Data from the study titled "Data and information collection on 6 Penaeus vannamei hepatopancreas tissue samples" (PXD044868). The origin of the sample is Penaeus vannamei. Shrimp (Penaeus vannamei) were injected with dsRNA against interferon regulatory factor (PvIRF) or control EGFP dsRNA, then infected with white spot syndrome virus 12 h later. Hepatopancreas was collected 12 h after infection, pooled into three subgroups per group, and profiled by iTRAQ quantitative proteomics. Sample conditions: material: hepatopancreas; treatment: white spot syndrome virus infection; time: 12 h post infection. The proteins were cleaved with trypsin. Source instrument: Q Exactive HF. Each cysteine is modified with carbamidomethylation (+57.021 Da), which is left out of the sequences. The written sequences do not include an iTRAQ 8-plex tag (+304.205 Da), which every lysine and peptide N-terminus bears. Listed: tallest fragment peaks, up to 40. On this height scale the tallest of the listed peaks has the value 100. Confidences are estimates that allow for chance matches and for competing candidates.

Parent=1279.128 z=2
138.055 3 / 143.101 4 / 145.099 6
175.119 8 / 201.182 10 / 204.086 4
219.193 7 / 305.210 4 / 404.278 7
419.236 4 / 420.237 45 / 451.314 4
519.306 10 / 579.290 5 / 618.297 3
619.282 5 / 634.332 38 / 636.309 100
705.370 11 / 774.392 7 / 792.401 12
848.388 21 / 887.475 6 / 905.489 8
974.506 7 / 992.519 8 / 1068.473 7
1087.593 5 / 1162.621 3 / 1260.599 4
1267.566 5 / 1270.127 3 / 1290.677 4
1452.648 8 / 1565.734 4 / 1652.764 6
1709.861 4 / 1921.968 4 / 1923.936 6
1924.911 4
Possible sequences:
#1 DVDASLSLGQAQGYPDGPGYSR [0.99]
Modifications: only the fixed ones; Formula: C103[13C]7H169N30[15N]O39; Calculated monoisotopic mass: 2556.2399 Da; Bonds covered: 15 of 21; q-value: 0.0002; Protein match: EGF-like domain-containing protein (C7M84_016832, A0A3R7QEV9); Protein's organism: Penaeus vannamei; Residues whose order the peaks leave open: A11-Q12, G13-Y14, P15-D16, P18-S21
Peak assignments: y1 at 175.119 | cleaved tag at 305.210 | b1 at 420.237 | b2 at 519.306 | y5 at 579.290 | y6-H2O at 618.297 | y6-NH3 at 619.282 | b3 at 634.332 | y6 at 636.309 | b4 at 705.370 | b5-H2O at 774.392 | b5 at 792.401 | y8 at 848.388 | b6-H2O at 887.475 | b6 at 905.489 | b7-H2O at 974.506 | b7 at 992.519 | y10 at 1068.473 | b8-H2O at 1087.593 | b9 at 1162.621 | y12 at 1267.566 | precursor-H2O^2 at 1270.127 | b10 at 1290.677 | y14 at 1452.648 | y15 at 1565.734 | y16 at 1652.764 | b14 at 1709.861